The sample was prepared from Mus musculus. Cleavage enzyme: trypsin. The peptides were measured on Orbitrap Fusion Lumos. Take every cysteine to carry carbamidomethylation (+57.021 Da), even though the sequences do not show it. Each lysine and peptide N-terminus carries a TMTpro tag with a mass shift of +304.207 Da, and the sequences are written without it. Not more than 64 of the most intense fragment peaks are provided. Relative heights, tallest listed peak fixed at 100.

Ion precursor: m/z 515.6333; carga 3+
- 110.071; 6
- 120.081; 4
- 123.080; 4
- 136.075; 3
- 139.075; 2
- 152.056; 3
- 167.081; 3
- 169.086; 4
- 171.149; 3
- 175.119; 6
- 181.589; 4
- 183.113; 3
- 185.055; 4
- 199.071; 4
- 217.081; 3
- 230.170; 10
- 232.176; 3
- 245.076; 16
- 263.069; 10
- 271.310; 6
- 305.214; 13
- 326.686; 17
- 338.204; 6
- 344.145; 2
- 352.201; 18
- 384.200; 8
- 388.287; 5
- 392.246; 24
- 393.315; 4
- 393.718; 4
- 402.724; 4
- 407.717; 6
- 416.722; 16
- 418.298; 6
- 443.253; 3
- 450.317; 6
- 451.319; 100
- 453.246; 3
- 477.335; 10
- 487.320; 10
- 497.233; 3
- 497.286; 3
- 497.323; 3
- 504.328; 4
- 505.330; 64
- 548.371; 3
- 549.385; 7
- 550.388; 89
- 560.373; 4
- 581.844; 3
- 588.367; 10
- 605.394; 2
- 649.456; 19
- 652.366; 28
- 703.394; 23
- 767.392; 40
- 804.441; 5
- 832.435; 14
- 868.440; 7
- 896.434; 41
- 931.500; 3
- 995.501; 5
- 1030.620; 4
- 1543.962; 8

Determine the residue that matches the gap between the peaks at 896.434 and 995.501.
Delta = 99.067; match: valine (V) (residue mass 99.068).

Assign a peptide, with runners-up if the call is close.
SLM(+15.99)DEVVK
Est. probability: 99%

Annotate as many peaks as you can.
451.319 y1 | 550.388 y2 | 505.330 b2 | 896.434 b5 | 767.392 b4 | 652.366 b3 | 392.246 b1 | 703.394 b4-CH4SO | 649.456 y3 | 245.076 DE internal | 832.435 b5-CH4SO | 305.214 tag ion | 588.367 b3-CH4SO | 477.335 a2 | 487.320 b2-H2O | 263.069 M(+15.99)D internal | 868.440 a5 | 995.501 b6 | 217.081 DE-CO internal | 931.500 b6-CH4SO | 344.145 DEV internal